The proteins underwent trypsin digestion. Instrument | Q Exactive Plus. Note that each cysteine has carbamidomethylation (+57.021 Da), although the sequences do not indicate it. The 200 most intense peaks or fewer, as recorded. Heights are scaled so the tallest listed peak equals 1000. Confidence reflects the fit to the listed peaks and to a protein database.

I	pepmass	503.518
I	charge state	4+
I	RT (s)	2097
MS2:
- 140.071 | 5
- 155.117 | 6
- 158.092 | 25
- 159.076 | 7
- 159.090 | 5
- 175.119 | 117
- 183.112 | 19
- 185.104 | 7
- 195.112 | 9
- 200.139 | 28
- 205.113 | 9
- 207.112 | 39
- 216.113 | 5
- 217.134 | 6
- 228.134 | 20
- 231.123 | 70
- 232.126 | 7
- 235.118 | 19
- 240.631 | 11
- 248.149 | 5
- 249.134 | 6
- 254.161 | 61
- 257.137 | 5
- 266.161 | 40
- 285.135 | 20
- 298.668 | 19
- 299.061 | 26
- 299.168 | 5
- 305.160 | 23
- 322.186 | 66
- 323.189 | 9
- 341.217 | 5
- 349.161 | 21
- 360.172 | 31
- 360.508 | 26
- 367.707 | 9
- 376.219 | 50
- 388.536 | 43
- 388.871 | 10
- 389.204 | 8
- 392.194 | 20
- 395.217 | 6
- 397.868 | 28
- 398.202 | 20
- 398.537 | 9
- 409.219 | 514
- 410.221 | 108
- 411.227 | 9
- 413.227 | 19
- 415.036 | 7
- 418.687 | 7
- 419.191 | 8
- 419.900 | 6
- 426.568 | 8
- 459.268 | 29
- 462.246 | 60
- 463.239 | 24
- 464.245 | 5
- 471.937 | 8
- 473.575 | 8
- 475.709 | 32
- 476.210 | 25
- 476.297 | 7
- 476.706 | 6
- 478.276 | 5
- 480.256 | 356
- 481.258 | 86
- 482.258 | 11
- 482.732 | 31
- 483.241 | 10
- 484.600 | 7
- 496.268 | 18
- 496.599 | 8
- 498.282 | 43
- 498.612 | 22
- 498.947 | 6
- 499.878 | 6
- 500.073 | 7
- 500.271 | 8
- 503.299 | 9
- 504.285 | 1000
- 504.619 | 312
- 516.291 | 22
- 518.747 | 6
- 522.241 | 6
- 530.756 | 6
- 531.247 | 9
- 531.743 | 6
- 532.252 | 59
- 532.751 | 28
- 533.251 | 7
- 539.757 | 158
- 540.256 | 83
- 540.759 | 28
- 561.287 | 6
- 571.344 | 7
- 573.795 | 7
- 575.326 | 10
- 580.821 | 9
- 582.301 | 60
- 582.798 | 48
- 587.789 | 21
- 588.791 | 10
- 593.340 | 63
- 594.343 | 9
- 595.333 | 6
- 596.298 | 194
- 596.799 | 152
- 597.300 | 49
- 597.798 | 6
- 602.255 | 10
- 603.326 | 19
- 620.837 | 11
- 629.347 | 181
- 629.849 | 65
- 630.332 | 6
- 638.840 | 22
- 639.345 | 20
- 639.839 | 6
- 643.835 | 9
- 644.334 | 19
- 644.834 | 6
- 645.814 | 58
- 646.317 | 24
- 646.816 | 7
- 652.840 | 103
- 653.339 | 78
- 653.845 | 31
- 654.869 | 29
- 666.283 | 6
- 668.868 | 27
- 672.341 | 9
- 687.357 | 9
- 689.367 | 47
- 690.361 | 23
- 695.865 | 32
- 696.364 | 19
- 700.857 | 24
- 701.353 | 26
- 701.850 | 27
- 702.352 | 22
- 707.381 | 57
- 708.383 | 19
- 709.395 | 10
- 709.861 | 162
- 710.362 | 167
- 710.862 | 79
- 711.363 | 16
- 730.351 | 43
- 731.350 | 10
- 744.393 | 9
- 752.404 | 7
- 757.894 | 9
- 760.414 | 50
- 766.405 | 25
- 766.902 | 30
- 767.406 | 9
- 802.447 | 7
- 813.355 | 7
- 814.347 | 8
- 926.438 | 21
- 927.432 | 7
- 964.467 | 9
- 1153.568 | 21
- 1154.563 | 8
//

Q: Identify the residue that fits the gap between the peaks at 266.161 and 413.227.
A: The gap is 147.066, which matches phenylalanine (F), residue mass 147.068.

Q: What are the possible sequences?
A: KHFSTEPHNLLNLASFR
Estimated confidence: secure, 99%

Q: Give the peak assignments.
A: 175.12 y_1, 322.19 y_2, 409.22 y_3, 205.11 y_3^2, 480.26 y_4, 240.63 y_4^2, 593.34 y_5, 707.38 y_6, 266.16 b_2, 413.23 b_3, 730.35 b_6, 964.47 b_8, 482.73 b_8^2, 539.76 b_9^2, 360.17 b_9^3, 596.30 b_10^2, 397.87 b_10^3, 652.84 b_11^2, 709.86 b_12^2, 473.58 b_12^3, 766.41 b_13^2, 158.09 y_1-17, 305.16 y_2-17, 392.19 y_3-17, 462.25 y_4-18, 575.33 y_5-18, 689.37 y_6-18, 690.36 y_6-17, 248.15 b_2-18, 249.13 b_2-17, 395.22 b_3-18, 530.76 b_9-18^2, 531.25 b_9-17^2, 587.79 b_10-17^2, 643.84 b_11-18^2, 700.86 b_12-18^2, 701.35 b_12-17^2, 757.89 b_13-17^2, 702.35 a_6, 159.08 int AS, 200.14 int NL-28, 228.13 int NL, 235.12 int PH, 257.14 int HF-28, 285.14 int HF, 299.17 int NLA, 341.22 int NLL, 349.16 int PHN, 478.28 int HNLL, 323.19 y_2+i, 360.51 b_9^3+i, 398.20 b_10^3+i, 398.54 b_10^3+2i, 410.22 y_3+i, 411.23 y_3+2i, 481.26 y_4+i, 482.26 y_4+2i, 540.26 b_9^2+i, 540.76 b_9^2+2i, 594.34 y_5+i, 596.80 b_10^2+i, 597.30 b_10^2+2i, 597.80 b_10^2+3i, 653.34 b_11^2+i, 653.85 b_11^2+2i, 701.85 b_12-17^2+i, 708.38 y_6+i, 710.36 b_12^2+i, 710.86 b_12^2+2i, 711.36 b_12^2+3i, 731.35 b_6+i, 766.90 b_13^2+i, 767.41 b_13^2+2i

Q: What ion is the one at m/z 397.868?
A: The peak at m/z 397.868 is b_10^3: the first 10 residues (KHFSTEPHNL), charge 3+.

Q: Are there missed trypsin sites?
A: n = 1; after K1.

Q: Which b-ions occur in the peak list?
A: b2, b3, b6, b8, b9, b10, b11, b12 and b13.